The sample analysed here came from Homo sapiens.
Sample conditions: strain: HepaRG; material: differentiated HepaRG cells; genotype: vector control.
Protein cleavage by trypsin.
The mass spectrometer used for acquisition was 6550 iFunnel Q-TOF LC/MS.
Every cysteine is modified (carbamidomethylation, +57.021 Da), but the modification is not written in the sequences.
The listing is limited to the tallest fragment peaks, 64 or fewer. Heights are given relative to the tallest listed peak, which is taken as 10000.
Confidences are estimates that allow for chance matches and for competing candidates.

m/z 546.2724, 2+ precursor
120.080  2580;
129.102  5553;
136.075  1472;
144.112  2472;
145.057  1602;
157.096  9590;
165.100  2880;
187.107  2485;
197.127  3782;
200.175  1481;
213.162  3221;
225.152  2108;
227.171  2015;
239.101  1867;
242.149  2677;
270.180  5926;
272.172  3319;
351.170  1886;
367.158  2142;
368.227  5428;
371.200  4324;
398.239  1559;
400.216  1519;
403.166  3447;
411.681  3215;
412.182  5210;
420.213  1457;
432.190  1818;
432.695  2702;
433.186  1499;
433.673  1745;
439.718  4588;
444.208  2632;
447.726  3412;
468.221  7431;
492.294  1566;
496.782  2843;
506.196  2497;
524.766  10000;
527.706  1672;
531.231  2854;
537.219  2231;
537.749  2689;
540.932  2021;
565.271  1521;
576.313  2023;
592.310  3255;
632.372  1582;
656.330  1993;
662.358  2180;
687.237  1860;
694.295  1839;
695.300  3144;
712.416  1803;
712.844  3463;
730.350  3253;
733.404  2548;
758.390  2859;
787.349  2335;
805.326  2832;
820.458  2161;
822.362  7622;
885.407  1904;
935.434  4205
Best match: [+43.0058]-LIQYCHSK
Posterior probability: 0.80
Neutral mass: 1090.530 Da
Fragment ions:
m/z 157.096: b1
m/z 822.362: y6
m/z 468.221: y7²⁺
m/z 270.180: b2
m/z 129.102: a1
m/z 371.200: y3
m/z 935.434: y7
m/z 403.166: y6-NH3²⁺
m/z 411.681: y6²⁺
m/z 531.231: y4
m/z 805.326: y6-NH3
m/z 537.749: precursor-NH3²⁺
m/z 694.295: y5
m/z 398.239: b3
m/z 136.075: imm Y